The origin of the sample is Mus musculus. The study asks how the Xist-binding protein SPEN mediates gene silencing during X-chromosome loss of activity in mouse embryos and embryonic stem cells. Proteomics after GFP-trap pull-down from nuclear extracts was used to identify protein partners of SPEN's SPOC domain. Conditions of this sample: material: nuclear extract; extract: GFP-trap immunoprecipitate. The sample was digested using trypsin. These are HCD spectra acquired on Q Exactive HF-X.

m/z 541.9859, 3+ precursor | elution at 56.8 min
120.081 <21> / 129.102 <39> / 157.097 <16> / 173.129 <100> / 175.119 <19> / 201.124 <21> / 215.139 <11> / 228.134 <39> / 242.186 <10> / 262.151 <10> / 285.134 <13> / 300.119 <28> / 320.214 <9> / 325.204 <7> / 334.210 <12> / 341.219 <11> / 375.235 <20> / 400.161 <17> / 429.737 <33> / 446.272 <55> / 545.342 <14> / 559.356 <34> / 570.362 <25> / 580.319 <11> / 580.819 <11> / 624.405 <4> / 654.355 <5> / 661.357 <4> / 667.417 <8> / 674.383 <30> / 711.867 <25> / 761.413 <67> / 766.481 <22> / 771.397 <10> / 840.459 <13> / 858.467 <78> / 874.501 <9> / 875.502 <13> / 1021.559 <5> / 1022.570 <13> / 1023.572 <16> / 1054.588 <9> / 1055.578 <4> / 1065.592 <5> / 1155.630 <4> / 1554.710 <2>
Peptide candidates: {"LNLKTPVPSDIAISR": 0.99}
PTMs: none; Chemical formula: C72H126N20O22; Precursor error: +0.2 ppm; Cleavages seen: 13 of 14; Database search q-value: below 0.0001; Neutral mass: 1622.936 Da; Order not fixed by the main ion series: L1-N2
Explained peaks:
internal IS-28: 173.129
y8: 858.467
y7: 761.413
y4: 446.272
b2: 228.134
y5: 559.356
y8^2: 429.737
y6: 674.383
internal PSD: 300.119
b5: 570.362
b7: 766.481
internal IS: 201.124
y3: 375.235
y1: 175.119
y8-18: 840.459
b6^2: 334.210
b3: 341.219
y2: 262.151
internal LK: 242.186
y10: 1054.588
b6: 667.417
b6-18^2: 325.204
b10: 1065.592
y11: 1155.630